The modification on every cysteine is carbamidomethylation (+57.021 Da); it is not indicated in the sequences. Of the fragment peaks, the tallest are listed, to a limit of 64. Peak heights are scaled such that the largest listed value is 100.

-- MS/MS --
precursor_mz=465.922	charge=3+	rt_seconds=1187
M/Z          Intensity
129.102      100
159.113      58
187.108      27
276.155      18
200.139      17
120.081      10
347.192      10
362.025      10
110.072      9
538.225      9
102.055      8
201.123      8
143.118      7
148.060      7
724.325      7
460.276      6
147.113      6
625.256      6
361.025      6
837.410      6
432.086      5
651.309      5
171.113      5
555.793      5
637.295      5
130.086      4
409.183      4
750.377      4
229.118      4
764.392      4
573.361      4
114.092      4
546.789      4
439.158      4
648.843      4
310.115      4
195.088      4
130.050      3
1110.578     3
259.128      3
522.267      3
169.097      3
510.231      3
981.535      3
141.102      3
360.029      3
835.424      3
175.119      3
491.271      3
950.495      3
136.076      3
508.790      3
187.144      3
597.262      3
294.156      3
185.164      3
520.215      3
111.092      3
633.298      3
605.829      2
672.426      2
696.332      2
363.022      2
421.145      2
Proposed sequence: VSVEDGHVIIAKE, probability 99%
PTMs: none | Elemental formula: C61H102N16O21 | Share of listed intensity explained: 43% | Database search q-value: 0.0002 | Stretches of unproven order: D5-H7
Fragment assignments:
immonium E	102.055
immonium H	110.072
y1-H2O	130.050
y1	148.060
a2	159.113
b2-H2O	169.097
b2	187.108
y2-NH3	259.128
y2	276.155
int. GHV	294.156
int. DGH	310.115
y3	347.192
int. DGHV	409.183
int. EDGH	439.158
y4	460.276
y9++	491.271
y10-H2O++	546.789
y10++	555.793
y5	573.361
y12++	648.843
y6	672.426
a7	696.332
b7	724.325
y9	981.535
y10	1110.578

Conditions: The analysed material came from Roseburia intestinalis L1-82. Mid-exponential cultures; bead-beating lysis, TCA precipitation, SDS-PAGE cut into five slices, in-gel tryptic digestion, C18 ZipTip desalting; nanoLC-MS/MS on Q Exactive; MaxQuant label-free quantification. Sample conditions: strain: L1-82; genome: PRJNA30005; medium: YCFA with 0.5% acetylated galactoglucomannan; time: mid-exponential phase. Proteolysis: trypsin. Fragment spectra were generated by HCD and measured on Q Exactive.